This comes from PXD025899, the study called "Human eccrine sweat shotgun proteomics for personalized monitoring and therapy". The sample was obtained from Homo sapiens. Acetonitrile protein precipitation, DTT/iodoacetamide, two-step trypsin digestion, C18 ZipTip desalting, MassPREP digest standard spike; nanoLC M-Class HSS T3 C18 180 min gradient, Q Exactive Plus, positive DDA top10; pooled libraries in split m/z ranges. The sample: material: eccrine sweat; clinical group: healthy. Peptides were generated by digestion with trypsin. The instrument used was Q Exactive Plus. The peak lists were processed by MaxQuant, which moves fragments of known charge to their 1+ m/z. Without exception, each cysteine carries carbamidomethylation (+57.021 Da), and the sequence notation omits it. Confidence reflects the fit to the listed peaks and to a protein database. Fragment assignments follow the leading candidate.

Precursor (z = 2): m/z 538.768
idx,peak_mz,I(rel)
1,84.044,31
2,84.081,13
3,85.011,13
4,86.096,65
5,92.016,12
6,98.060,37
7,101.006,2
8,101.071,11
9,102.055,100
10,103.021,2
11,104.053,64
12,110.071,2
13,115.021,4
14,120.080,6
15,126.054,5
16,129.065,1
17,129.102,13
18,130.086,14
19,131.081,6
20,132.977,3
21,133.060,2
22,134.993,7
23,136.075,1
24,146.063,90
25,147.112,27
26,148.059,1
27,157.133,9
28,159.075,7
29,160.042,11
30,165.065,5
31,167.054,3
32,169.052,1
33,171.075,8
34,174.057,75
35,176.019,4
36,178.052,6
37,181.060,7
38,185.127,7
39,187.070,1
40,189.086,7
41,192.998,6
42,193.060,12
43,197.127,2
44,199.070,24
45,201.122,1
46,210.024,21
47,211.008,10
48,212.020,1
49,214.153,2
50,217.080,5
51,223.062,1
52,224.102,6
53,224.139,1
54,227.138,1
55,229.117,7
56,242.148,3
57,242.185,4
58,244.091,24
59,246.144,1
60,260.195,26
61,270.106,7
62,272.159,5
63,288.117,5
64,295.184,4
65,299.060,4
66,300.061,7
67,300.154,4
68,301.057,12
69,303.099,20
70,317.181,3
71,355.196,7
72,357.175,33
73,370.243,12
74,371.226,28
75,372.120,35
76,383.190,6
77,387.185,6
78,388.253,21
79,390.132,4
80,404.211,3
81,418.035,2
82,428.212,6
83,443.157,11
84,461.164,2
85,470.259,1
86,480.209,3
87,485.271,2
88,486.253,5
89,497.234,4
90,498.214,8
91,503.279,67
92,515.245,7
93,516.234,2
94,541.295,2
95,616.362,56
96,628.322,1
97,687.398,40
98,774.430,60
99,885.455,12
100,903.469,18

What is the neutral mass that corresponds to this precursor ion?
1075.521 Da [(m/z − 1.00728) × 2].

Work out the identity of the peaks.
84.044: imm(E-H2O), 84.081: imm(K-NH3), 86.096: imm(L/I), 101.071: imm(Q), 102.055: imm(E), 104.053: imm(M), 129.102: y1-H2O, 130.086: y1-NH3, 131.081: int. SA-CO, 146.063: a1, 147.112: y1, 157.133: int. AL-CO, 159.075: int. SA, 174.057: b1, 185.127: int. AL, 189.086: int. ES-CO, 199.070: int. ES-H2O, 201.122: int. LD-CO, 214.153: int. QL-CO, 217.080: int. ES, 229.117: int. LD, 242.148: int. QL, 242.185: y2-H2O, 244.091: int. DQ, 260.195: y2, 270.106: int. ESA-H2O, 272.159: int. SAL, 288.117: int. ESA, 300.154: int. ALD, 303.099: b2, 357.175: int. LDQ, 370.243: y3-H2O, 371.226: y3-NH3, 372.120: b3-H2O, 387.185: int. SALD, 388.253: y3, 390.132: b3, 428.212: int. ALDQ, 443.157: b4-H2O, 461.164: b4, 470.259: int. LDQL, 485.271: y4-H2O, 486.253: y4-NH3, 503.279: y4, 616.362: y5, 687.398: y6, 774.430: y7, 885.455: y8-H2O, 903.469: y8

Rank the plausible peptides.
(+26)-M(ox)ESALDQLK (90%)